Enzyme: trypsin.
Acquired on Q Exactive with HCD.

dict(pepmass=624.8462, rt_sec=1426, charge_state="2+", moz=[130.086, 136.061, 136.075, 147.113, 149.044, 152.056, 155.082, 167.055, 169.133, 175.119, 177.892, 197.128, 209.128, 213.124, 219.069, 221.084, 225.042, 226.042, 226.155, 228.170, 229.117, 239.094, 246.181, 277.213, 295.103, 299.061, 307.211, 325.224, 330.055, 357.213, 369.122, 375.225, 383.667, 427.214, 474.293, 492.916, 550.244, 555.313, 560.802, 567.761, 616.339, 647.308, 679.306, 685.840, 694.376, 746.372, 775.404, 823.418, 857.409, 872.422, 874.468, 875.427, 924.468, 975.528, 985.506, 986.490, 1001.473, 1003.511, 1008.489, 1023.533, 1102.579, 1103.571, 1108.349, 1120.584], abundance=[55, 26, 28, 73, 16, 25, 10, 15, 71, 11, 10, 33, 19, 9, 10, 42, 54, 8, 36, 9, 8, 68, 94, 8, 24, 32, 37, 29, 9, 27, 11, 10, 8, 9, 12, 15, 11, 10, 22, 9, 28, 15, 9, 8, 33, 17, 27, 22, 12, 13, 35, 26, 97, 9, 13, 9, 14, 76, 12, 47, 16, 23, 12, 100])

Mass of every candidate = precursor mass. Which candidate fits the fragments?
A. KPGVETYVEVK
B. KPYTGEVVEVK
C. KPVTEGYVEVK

Answer C: KPVTEGYVEVK. In terms of matched b and y ions, the counts are 12 for A, 12 for B and 17 for C.

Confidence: 99%
Fragment assignments: y1-NH3 = 130.09; imm(Y) = 136.08; y1 = 147.11; int. PV-CO = 169.13; int. PV = 197.13; b2-NH3 = 209.13; b2 = 226.16; y2-H2O = 228.17; int. VE = 229.12; y2 = 246.18; b3-H2O = 307.21; b3 = 325.22; y3-H2O = 357.21; y3 = 375.23; y4 = 474.29; b5 = 555.31; y10^2 = 560.80; precursor-NH3^2 = 616.34; int. PVTEGY = 647.31; y6 = 694.38; b7 = 775.40; y7 = 823.42; b8 = 874.47; y8 = 924.47; b9-H2O = 985.51; b9-NH3 = 986.49; b9 = 1003.51; y9 = 1023.53; b10 = 1102.58; y10-NH3 = 1103.57; y10 = 1120.58